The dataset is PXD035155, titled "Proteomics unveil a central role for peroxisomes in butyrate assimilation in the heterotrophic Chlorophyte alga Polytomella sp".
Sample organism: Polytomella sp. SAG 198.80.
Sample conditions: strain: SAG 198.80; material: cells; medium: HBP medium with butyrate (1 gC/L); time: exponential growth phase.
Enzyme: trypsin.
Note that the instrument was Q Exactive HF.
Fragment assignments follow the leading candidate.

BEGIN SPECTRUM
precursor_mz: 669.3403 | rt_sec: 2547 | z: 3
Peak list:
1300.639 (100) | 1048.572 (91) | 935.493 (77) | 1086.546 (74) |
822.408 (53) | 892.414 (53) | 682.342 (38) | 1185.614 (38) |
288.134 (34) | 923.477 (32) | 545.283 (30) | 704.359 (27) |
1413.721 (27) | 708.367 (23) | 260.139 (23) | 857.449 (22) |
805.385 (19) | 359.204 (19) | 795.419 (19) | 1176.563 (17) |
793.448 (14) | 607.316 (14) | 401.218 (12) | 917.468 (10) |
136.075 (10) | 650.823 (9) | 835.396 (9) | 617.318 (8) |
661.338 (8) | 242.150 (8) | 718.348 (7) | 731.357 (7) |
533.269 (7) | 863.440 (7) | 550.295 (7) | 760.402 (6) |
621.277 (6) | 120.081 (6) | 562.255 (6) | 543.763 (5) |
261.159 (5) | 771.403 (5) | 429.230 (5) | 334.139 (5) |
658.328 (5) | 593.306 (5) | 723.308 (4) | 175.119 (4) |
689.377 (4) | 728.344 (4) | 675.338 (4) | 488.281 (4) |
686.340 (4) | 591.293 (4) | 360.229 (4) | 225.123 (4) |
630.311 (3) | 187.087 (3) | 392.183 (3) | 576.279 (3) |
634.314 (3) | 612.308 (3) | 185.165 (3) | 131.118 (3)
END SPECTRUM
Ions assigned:
  175.119 y1
  359.204 y3
  545.283 y4
  682.342 y5
  795.419 y6
  923.477 y7
  1086.546 y8
  1185.614 y9
  593.306 y9 2+
  1300.639 y10
  650.823 y10 2+
  1413.721 y11
  242.150 b2
  225.123 b2-NH3
  392.183 internal YID
  136.075 immonium Y
Ranked matches:
1. LQTSYIDVYQIHWPSR [confident]
Elemental formula: C93H136N24O26; Theoretical neutral mass: 2005.0058 Da; Mass error: -3.3 ppm; Matched intensity: 39%; Source protein: NADP-dependent oxidoreductase domain-containing protein (PPAR00522_LOCUS13246, A0A7S0V932); Precursor neutral mass: 2004.999 Da; Residues whose order the peaks leave open: L1-Q2, T3-Y5, P14-S15